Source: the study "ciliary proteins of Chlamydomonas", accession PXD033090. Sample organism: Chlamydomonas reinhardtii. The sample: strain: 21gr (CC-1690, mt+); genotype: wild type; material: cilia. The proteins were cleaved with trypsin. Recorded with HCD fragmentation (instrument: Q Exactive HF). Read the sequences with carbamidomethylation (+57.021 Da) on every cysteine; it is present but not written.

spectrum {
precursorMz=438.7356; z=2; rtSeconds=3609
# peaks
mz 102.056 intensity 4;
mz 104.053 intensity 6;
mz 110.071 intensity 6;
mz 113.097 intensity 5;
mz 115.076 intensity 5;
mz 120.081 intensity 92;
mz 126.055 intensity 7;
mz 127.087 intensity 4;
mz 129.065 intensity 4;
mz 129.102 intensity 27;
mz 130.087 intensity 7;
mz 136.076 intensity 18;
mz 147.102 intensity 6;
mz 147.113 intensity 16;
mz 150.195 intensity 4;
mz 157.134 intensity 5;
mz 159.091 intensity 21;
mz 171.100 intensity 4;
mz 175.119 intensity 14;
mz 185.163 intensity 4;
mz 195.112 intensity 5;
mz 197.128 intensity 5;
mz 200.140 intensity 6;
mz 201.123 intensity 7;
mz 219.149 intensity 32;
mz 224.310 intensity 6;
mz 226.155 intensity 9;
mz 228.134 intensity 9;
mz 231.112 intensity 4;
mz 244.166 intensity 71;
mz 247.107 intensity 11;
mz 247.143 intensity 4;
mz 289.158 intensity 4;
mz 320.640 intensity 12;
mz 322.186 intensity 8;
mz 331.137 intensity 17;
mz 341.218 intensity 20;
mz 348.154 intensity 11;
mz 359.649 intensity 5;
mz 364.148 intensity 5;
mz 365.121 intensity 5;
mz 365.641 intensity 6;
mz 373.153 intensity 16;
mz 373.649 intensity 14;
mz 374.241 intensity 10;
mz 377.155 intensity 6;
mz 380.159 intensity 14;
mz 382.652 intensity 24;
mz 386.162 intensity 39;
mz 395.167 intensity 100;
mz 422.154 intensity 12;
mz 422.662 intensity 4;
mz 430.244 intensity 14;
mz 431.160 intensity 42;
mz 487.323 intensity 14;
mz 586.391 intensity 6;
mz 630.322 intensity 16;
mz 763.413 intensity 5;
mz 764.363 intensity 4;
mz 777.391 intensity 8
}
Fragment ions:
| m/z | ion |
|---|---|
| 147.11 | y1 |
| 244.17 | y2 |
| 430.24 | y3 |
| 630.32 | y5 |
| 777.39 | y6 |
| 247.14 | b2 |
| 129.10 | y1-H2O |
| 130.09 | y1-NH3 |
| 226.16 | y2-H2O |
| 219.15 | a2 |
| 348.15 | internal FAE |
| 102.06 | imm E |
| 120.08 | imm F |
| 159.09 | imm W |
Best hit: VFAEWPK
Chance of being right: 0.95
Theoretical neutral mass: 875.4541 Da; Precursor mass error: +2.9 ppm; Share of listed intensity explained: 38%; Backbone bonds with an ion: 5 of 6; Order not shown by the fragments: A3-E4